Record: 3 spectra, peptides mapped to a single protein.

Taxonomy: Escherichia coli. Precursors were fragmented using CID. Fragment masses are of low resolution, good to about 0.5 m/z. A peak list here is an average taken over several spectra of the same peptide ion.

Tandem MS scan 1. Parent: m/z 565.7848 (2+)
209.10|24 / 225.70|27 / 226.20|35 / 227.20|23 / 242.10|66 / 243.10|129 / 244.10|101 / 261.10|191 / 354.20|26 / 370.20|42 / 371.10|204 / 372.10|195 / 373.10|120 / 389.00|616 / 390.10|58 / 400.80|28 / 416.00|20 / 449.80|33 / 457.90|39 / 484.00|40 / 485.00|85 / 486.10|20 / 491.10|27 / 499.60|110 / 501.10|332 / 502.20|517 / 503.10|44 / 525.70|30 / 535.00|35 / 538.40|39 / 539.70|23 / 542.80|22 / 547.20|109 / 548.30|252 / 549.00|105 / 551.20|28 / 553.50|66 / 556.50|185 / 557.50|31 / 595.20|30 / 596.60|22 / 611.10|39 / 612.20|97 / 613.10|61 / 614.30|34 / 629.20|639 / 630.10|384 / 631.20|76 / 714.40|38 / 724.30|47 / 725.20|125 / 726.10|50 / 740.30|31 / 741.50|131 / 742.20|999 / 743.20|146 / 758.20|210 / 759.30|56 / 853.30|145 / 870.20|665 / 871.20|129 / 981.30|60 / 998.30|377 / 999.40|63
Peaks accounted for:
y2 261.10
y3 389.00
y4 502.20
y6 758.20
b2 242.10
b4 501.10
b5 629.20
b6 742.20
b7 870.20
b8 998.30
y3-H2O 371.10
y4-NH3 485.00
b5-H2O 611.10
b6-H2O 724.30
b6-NH3 725.20
b7-NH3 853.30
b8-NH3 981.30
b5-NH3 or y5-H2O 612.20
precursor-H2O++ 556.50
y3 M+1 390.10
y4-NH3 M+1 486.10
y4 M+1 503.10
b6-NH3 M+1 726.10
b6 M+1 743.20
y6 M+1 759.30
b7 M+1 871.20
Peptide candidates:
- LQMQQLQQN: high

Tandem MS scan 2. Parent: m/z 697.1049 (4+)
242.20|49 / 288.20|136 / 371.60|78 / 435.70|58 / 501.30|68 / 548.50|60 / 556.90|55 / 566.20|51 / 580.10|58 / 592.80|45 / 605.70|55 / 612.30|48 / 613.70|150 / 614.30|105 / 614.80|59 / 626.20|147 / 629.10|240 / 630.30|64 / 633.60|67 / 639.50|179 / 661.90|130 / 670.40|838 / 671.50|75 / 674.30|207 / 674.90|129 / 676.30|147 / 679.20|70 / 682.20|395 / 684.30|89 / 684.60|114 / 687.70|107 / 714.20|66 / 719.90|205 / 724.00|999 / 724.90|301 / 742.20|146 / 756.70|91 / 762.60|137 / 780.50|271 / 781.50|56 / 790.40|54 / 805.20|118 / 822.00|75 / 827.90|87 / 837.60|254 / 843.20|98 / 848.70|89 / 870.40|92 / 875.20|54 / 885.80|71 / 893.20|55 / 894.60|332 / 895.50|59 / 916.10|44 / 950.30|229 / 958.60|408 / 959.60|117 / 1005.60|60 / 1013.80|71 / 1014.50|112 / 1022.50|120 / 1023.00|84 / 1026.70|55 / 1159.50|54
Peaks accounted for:
y2 288.20
y4 566.20
y9++ 592.80
y10++ 674.30
y11++ 724.00
y12++ 780.50
y13++ 837.60
y14++ 894.60
y15++ 958.60
y15+++ 639.50
y16++ 1022.50
y16+++ 682.20
y18+++ 762.60
y19+++ 805.20
y20+++ 848.70
b2 242.20
b4 501.30
b5 629.10
b6 742.20
b7 870.40
b10++ 613.70
b11++ 670.40
b12++ or y17+++ 719.90
Peptide candidates:
- LQMQQLQQNNIVYFDLDKYDIR: high

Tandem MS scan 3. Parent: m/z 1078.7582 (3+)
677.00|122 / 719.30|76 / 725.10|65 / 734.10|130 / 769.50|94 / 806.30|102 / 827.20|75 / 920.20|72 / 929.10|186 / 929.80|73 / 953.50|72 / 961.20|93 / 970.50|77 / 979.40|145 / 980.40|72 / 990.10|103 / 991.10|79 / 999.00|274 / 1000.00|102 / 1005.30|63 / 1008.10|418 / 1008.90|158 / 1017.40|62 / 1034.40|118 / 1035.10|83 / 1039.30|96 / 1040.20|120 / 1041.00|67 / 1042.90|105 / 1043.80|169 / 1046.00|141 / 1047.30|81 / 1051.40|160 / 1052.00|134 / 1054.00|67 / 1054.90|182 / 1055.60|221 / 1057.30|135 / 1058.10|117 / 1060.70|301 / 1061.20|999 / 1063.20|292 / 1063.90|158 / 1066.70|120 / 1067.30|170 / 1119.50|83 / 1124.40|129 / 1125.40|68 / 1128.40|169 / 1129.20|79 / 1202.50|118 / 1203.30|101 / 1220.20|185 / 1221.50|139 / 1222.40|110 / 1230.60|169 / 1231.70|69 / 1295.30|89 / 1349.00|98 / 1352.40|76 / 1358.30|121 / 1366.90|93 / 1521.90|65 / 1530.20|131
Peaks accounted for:
y6 719.30
y7 806.30
y8 953.50
y9 1067.30
y10 1124.40
y13 1352.40
y15++ 769.50
y16++ 827.20
y18++ 929.10
y20++ 1008.10
y21++ 1043.80
y23++ 1128.40
y25++ 1230.60
b10-H2O or b21-H2O++ 961.20
y19++ or b10 979.40
b22++ or y20-H2O++ 999.00
y12 or y26++ 1295.30
y28++ or b29++ 1366.90
y10 M+1 1125.40
Peptide candidates:
- NASNDGSEGM[+15.9949]LGAGTGM[+15.9949]DANGGNGNM[+15.9949]SSEEQAR: high

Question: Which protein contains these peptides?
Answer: Peptidoglycan-associated lipoprotein (pal, P0A912).

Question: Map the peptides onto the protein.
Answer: NASNDGSEGMLGAGTGMDANGGNGNMSSEEQAR (27-59), LQMQQLQQN (60-68), LQMQQLQQNNIVYFDLDKYDIR (60-81).

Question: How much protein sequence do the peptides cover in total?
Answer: The sequence coverage is 55 of 173 residues, equal to 32%.